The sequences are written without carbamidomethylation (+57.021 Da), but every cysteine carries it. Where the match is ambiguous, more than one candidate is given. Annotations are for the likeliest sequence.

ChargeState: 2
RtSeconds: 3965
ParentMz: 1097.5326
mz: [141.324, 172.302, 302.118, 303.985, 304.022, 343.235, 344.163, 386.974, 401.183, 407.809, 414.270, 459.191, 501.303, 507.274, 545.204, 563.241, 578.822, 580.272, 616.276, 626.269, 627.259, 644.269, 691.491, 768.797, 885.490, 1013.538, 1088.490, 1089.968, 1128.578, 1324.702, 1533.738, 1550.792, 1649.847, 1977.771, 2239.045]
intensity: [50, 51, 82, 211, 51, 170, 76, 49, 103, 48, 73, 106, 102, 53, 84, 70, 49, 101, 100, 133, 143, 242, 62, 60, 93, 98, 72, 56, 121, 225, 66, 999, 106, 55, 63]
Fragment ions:
ion	m/z
y15	1550.79
b6	644.27
y13	1324.70
y3	343.24
b6-H2O	626.27
y11	1128.58
y16	1649.85
internal-GPM[Oxidation]V	401.18
y5	501.30
b6-CH4SO	580.27
a6	616.28
y10	1013.54
y9	885.49
b5	545.20
internal-GPM[Oxidation]	302.12
internal-PM[Oxidation]V	344.16
y4	414.27
y15-NH3	1533.74
y10²⁺	507.27
Peptide: DQGPM[Oxidation]VPEPVDQGPMVSAPVK [fairly high, 90%]
Modified residues: oxidation on M5
Molecular formula: C94H152N24O32S2
Monoisotopic mass: 2193.0446 Da
Matched intensity: 72%
Bond coverage: 9 of 20
Protein: Microtubule associated protein 6 (MAP6, E1B919)
Observed mass: 2193.051 Da

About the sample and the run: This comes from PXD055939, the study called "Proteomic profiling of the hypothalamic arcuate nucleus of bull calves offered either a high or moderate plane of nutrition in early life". Species sampled: Bos taurus. Protease used: trypsin. Instrument and fragmentation method: Q Exactive HF, HCD.